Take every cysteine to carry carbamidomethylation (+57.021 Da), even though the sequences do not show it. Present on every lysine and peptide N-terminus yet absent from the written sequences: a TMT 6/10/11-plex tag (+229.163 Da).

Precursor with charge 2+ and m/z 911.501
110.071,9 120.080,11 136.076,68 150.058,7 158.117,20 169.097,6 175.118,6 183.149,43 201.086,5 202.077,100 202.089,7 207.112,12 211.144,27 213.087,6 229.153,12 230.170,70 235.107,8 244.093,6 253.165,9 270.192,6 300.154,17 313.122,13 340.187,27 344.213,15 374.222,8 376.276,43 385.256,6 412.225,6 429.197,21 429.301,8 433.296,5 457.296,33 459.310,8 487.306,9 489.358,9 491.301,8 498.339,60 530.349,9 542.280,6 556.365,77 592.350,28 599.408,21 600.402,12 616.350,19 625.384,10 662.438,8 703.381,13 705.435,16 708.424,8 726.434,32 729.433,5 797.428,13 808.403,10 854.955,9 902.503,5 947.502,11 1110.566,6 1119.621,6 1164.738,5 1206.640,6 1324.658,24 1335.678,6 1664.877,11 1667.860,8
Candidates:
- SGIESPFYVDLRPL 99%
Mods: only the fixed ones
Molecular formula: C82[13C]4H133N18[15N]O24
Intensity explained: 36%
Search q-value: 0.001
Termini: one end was not made by the enzyme
Peaks accounted for: y2 +PL (229.15), y3 +R (385.26), y4 +L (498.34), y9 (1119.62), y10 +S (1206.64), y11 +E (1335.68), b2 +SG (374.22), b3 +I (487.31), b4 +E (616.35), b5 +S (703.38), b7 +PF (947.50), b8 +Y (1110.57), b10 +VD (1324.66), b12^2+ +LR (797.43), y2-H2O (211.14), a3 (459.31), p-H2O^2+ (902.50), int GIE (300.15), F immonium (120.08), Y immonium (136.08), cleaved tag (230.17)

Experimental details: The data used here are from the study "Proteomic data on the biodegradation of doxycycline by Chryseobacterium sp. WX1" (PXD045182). The sample was obtained from Chryseobacterium sp. P567. Experimental condition: strain: WX1; material: cells; time: 24 h; medium: doxycycline degradation medium. The protease here was trypsin. The fragmentation method was HCD, and the measurements were made on Orbitrap Exploris 480.